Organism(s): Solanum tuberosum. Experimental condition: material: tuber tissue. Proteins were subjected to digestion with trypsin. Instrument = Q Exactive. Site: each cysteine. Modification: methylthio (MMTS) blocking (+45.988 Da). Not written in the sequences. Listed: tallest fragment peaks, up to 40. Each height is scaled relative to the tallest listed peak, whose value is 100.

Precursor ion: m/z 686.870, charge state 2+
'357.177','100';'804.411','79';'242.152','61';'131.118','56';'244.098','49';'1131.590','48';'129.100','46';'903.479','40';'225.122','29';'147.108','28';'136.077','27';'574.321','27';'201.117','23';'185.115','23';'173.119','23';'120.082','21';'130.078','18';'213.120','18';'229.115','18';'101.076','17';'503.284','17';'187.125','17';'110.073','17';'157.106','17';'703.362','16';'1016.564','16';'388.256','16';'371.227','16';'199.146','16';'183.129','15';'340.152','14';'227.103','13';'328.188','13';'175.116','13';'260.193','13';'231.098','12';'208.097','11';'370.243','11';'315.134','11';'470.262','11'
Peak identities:
225.122,b2-17
231.098,int TE
242.152,b2
328.188,int DLV
340.152,b3-17
357.177,b3
370.243,y3-18
371.227,y3-17
388.256,y3
470.262,b4
503.284,y4
574.321,y5
703.362,y6
804.411,y7
903.479,y8
1016.564,y9
1131.590,y10
Best match: IQDLVTEADQLK (very high, 99%)
Molecular formula: C59H101N15O22
Explained intensity: 51%
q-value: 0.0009